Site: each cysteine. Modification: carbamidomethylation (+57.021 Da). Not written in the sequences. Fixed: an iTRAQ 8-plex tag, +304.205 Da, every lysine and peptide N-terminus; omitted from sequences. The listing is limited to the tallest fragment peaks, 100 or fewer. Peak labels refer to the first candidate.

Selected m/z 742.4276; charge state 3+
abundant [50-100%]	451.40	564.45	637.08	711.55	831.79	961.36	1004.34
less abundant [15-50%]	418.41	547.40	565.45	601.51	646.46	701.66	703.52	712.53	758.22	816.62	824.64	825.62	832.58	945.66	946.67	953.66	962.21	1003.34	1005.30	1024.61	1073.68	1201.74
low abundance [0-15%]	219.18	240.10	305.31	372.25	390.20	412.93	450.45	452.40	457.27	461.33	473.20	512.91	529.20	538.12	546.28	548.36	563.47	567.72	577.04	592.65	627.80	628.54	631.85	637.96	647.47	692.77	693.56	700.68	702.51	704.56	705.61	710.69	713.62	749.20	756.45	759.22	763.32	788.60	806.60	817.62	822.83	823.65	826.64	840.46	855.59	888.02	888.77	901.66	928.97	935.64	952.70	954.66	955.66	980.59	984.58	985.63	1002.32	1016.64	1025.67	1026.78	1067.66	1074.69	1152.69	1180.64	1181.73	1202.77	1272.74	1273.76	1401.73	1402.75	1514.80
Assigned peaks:
m/z 451.40: y1 +K
m/z 564.45: y2 +L
m/z 711.55: y3 +M[Oxidation]
m/z 824.64: y4 +L
m/z 412.93: y4(2+)
m/z 953.66: y5 +E
m/z 1024.61: y6 +A
m/z 512.91: y6(2+)
m/z 1152.69: y7 +Q
m/z 577.04: y7(2+)
m/z 418.41: b1 +L
m/z 547.40: b2 +E
m/z 646.46: b3 +V
m/z 703.52: b4 +G
m/z 816.62: b5 +L
m/z 945.66: b6 +E
m/z 1073.68: b7 +Q
m/z 1201.74: b8 +Q
m/z 601.51: b8(2+)
m/z 1272.74: b9 +A
m/z 637.08: b9(2+)
m/z 1401.73: b10 +E
m/z 701.66: b10(2+)
m/z 758.22: b11(2+) +L
m/z 831.79: b12(2+) +M[Oxidation]
m/z 888.02: b13(2+) +L
m/z 806.60: y4-H2O
m/z 935.64: y5-H2O
m/z 788.60: a5
m/z 452.40: y1 isotope
m/z 548.36: b2 isotope
m/z 565.45: y2 isotope
m/z 647.47: b3 isotope
m/z 704.56: b4 isotope
m/z 712.53: y3 isotope
m/z 817.62: b5 isotope
m/z 825.62: y4 isotope
m/z 946.67: b6 isotope
m/z 954.66: y5 isotope
m/z 1025.67: y6 isotope
m/z 1074.69: b7 isotope
m/z 1202.77: b8 isotope
m/z 1273.76: b9 isotope
m/z 1402.75: b10 isotope
Proposed sequence: LEVGLEQQAELM[Oxidation]LK
Conf.: secure, 99%
Precursor error: +0.5 ppm | From protein: Dual E2 ubiquitin-conjugating enzyme/E3 ubiquitin-protein ligase BIRC6 (Birc6, A0A0G2JZ53) | Order not fixed by the main ion series: none

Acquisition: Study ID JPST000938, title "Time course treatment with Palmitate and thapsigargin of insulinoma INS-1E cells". Sampled organism(s): Rattus rattus. Sample conditions: material: INS-1E insulinoma cells; strain: INS-1E. The protease here was trypsin. Fragmentation by CID; spectra measured on LTQ Orbitrap Velos. Fragment tolerance: 0.5 m/z.